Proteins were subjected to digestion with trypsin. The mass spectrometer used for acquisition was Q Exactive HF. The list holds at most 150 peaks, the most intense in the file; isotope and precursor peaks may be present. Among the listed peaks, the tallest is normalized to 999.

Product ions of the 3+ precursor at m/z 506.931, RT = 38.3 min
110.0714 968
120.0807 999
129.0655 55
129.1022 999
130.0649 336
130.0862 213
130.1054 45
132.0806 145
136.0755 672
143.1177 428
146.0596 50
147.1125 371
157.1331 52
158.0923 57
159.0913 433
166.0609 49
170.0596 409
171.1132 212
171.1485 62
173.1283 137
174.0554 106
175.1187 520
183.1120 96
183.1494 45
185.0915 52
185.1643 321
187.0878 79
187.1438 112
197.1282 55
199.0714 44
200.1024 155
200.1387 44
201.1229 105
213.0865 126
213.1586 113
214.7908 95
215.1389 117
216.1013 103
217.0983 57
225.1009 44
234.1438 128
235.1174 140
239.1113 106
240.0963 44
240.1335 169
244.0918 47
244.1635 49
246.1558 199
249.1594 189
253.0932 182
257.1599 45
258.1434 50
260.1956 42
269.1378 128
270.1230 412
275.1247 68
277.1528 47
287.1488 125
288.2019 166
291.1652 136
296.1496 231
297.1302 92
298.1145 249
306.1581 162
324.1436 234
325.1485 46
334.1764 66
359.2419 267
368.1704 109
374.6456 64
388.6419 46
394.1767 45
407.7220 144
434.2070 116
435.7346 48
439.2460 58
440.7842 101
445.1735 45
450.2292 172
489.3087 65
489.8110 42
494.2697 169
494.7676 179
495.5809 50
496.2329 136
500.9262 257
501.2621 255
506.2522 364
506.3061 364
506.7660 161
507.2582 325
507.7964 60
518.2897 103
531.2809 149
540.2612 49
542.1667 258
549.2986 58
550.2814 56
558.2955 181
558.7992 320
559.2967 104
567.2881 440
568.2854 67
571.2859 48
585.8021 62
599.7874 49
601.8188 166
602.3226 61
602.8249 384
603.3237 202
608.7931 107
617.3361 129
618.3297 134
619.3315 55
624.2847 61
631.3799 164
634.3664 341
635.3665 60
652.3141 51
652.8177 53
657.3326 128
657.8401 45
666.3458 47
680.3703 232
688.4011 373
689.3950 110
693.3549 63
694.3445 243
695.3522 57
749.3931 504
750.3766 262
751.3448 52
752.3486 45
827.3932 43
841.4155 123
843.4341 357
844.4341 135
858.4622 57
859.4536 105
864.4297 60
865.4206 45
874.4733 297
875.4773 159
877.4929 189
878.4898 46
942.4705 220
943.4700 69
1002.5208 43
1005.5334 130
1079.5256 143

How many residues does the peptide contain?
Its length is 12 residues.

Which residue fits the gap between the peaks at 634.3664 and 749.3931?
Gap: 115.0267 | Match: aspartate (D) | Residue mass: 115.0269

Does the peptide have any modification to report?
No modification to report.

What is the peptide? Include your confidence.
* QWAQQKDQFLAR | high

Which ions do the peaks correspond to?
m/z 120.0807: immonium F
m/z 175.1187: y1
m/z 749.3931: y6
m/z 159.0913: immonium W
m/z 602.8249: y10++
m/z 634.3664: y5
m/z 359.2419: y3
m/z 500.9262: prec-H2O+++
m/z 501.2621: prec-H2O+++ isotope
m/z 298.1145: b2-NH3
m/z 603.3237: y10++ isotope
m/z 246.1558: y2
m/z 877.4929: y7
m/z 558.2955: y9-H2O++
m/z 494.7676: y8-NH3++
m/z 494.2697: y8-H2O++
m/z 496.2329: b4-H2O
m/z 617.3361: y5-NH3
m/z 287.1488: a2
m/z 434.2070: b7-H2O++
m/z 368.1704: b3-H2O
m/z 624.2847: b5-H2O
m/z 635.3665: y5 isotope
m/z 439.2460: y7++
m/z 158.0923: y1-NH3
m/z 878.4898: y7 isotope

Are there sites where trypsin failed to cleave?
No cut occurred after K6, so the count is 1.